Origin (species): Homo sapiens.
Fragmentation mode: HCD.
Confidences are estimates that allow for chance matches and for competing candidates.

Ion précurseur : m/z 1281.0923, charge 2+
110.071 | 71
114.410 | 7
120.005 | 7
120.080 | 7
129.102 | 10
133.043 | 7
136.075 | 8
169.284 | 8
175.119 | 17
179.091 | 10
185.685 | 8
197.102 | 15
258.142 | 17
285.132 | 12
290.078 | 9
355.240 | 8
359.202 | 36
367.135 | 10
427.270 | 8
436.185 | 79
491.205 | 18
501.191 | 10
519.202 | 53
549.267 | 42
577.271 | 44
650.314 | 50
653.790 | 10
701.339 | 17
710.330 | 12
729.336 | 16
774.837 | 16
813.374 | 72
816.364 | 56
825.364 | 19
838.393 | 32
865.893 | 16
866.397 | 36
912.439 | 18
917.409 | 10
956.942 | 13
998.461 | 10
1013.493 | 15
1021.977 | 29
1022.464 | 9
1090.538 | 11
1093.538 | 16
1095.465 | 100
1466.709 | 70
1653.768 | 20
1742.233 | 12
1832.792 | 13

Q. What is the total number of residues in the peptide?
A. Number of residues: 21.

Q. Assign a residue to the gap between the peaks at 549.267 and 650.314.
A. Difference 101.047, in line with threonine (T) (residue mass 101.048).

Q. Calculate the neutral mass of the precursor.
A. 2560.170 Da. Working: subtract the proton mass 1.00728 from the m/z, then multiply by 2.

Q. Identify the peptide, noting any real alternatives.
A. MYSHPLHNDPNLETVYTLC(+57.02)EK
How sure: very strong, 99%
Also possible: -

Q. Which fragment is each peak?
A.
immonium H: 110.071
y(1)-H2O: 129.102
immonium C(cam): 133.043
immonium Y: 136.075
y(2)-H2O: 258.142
int. C(+57.02)E: 290.078
int. HND: 367.135
y(3): 436.185
a(4): 491.205
b(4)-H2O: 501.191
b(4): 519.202
y(4): 549.267
int. PLHND: 577.271
y(5): 650.314
b(11)^2: 653.790
a(6): 701.339
b(12)^2: 710.330
b(6): 729.336
b(13)^2: 774.837
y(6): 813.374
b(14)-H2O^2: 816.364
b(14)^2: 825.364
b(15)-H2O^2: 865.893
b(7): 866.397
y(7): 912.439
b(17)-NH3^2: 998.461
y(8): 1013.493
y(17)^2: 1021.977
y(18)^2: 1090.538
b(9): 1095.465
y(12): 1466.709

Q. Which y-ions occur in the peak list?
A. y3, y4, y5, y6, y7, y8, y12, y17 and y18.